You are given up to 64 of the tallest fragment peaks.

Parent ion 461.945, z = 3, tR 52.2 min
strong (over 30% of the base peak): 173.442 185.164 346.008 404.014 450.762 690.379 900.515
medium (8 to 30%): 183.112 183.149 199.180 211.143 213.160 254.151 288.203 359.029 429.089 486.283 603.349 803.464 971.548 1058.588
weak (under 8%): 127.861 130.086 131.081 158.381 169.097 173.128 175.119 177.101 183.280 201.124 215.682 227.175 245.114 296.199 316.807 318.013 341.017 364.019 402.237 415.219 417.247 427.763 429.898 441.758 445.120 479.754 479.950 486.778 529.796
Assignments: 175.119 = y1 | 288.203 = y2 | 417.247 = y3 | 603.349 = y4 | 690.379 = y5 | 803.464 = y6 | 402.237 = y6(2+) | 900.515 = y7 | 450.762 = y7(2+) | 971.548 = y8 | 486.283 = y8(2+) | 1058.588 = y9 | 529.796 = y9(2+) | 213.160 = b2 | 441.758 = y7-H2O(2+) | 185.164 = a2 | 169.097 = int. AP | 173.128 = int. LS-CO | 183.112 = int. LS-H2O | 183.149 = int. PL-CO | 199.180 = int. LL-CO | 201.124 = int. LS | 211.143 = int. PL | 227.175 = int. LL
Putative IDs:
- VLLSAPLSK(cm)ELR, probability 0.75
Neutral mass: 1382.813 Da

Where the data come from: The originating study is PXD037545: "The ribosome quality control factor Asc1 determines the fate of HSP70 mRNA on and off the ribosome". Taxonomy: Saccharomyces cerevisiae. Sample details: strain: BY4741; material: cell lysate; genotype: Asc1-3xFLAG tagged; treatment: heat shock 42°C; time: 1 h; medium: YPD; extract: anti-FLAG immunoprecipitation. The peptides result from digestion with trypsin. What were the spectra measured on? Orbitrap Fusion.